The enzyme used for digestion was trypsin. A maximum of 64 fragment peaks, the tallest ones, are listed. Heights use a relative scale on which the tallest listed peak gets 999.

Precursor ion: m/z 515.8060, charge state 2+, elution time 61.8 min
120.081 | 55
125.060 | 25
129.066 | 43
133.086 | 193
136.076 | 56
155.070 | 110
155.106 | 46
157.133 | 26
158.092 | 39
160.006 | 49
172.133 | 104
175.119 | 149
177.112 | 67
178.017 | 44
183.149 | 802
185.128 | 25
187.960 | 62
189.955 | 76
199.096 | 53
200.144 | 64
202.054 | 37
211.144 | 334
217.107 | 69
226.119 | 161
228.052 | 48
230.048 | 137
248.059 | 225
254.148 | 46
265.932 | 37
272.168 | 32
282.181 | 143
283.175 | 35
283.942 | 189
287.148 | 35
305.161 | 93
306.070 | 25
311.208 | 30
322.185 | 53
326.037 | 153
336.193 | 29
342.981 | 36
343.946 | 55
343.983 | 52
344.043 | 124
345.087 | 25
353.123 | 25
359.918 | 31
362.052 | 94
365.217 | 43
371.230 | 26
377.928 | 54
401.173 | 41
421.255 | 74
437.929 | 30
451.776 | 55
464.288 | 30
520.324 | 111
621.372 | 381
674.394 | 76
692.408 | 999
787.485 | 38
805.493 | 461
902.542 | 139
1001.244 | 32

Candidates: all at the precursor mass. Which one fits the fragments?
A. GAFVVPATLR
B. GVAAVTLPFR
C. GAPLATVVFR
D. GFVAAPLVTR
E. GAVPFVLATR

Option C, GAPLATVVFR. Compare the matched b and y ions: 4 for A, 2 for B, 11 for C, 1 for D and 4 for E.

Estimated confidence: 99%
Matched peaks: 120.081 (imm F) | 129.066 (b2+) | 157.133 (LA-CO internal) | 158.092 (y1-NH3+) | 175.119 (y1+) | 183.149 (PL-CO internal) | 185.128 (LA internal) | 211.144 (PL internal) | 226.119 (b3+) | 282.181 (APL internal) | 305.161 (y2-NH3+) | 322.185 (y2+) | 371.230 (ATVV internal) | 421.255 (y3+) | 451.776 (y8++) | 520.324 (y4+) | 621.372 (y5+) | 674.394 (y6-H2O+) | 692.408 (y6+) | 787.485 (y7-H2O+) | 805.493 (y7+) | 902.542 (y8+)